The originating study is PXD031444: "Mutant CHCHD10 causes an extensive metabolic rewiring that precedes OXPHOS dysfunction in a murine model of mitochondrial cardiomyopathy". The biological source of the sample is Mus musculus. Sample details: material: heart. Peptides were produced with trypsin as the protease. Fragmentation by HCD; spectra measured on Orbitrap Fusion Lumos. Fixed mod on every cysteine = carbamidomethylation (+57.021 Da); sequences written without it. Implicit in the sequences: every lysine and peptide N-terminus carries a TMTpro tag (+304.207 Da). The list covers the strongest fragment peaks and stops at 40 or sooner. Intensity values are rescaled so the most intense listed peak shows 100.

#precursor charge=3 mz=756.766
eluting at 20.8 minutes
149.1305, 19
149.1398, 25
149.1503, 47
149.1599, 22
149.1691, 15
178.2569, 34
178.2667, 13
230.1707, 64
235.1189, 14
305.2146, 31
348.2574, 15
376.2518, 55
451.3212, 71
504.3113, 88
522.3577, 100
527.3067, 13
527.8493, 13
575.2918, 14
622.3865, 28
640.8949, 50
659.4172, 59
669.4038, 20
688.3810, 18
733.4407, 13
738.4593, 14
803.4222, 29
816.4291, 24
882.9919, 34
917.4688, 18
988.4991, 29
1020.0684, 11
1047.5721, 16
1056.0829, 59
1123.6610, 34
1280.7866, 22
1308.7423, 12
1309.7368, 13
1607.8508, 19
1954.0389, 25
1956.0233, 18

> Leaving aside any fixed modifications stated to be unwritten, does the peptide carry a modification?
Negative.

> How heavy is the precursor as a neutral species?
2267.276 Da, calculated as (m/z − 1.00728) × 3.

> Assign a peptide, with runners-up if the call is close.
AQPSDNAPEKGNK (prob. 99%)

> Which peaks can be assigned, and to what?
504.3113  b2+
451.3212  y1+
376.2518  b1+
640.8949  y6++
882.9919  y11++
305.2146  cleaved tag
988.4991  b7+
803.4222  b5+
622.3865  y3+
1280.7866  y6+
917.4688  b6+
348.2574  a1+
527.8493  y4++
733.4407  y8++

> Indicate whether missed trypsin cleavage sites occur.
1, namely after K10.

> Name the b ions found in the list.
b1, b2, b5, b6 and b7.

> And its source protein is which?
Myc box-dependent-interacting protein 1 (Bin1, O08539), residues 283 to 295.

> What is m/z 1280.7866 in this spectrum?
The peak at m/z 1280.7866 is y6+: the last 6 residues (PEKGNK), charge 1+.